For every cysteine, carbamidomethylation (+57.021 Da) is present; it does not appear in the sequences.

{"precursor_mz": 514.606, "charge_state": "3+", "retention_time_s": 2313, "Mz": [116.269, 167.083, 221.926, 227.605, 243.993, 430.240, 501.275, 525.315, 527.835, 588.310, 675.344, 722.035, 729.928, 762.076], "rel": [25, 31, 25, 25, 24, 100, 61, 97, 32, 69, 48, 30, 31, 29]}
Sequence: LRSPAPSASSSAASPR
Estimated confidence: 90%
Mods: none | Matched intensity: 60% | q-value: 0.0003 | Protein: Uncharacterized protein (CHLRE_17g743597v5, A0A2K3CRX4) | Residues: 118-133 | Taxon: Chlamydomonas reinhardtii | Measured neutral mass: 1540.796 Da | Order not fixed by the main ion series: L1-A5, P6-S9, A13-R16
Peak annotations: {"y4": 430.240, "y5": 501.275, "b5": 525.315, "y6": 588.310, "y7": 675.344}

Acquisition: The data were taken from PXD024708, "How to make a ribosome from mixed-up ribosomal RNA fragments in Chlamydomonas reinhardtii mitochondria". Sample from Chlamydomonas reinhardtii. Enzyme used for proteolysis: trypsin. Measured on Q Exactive.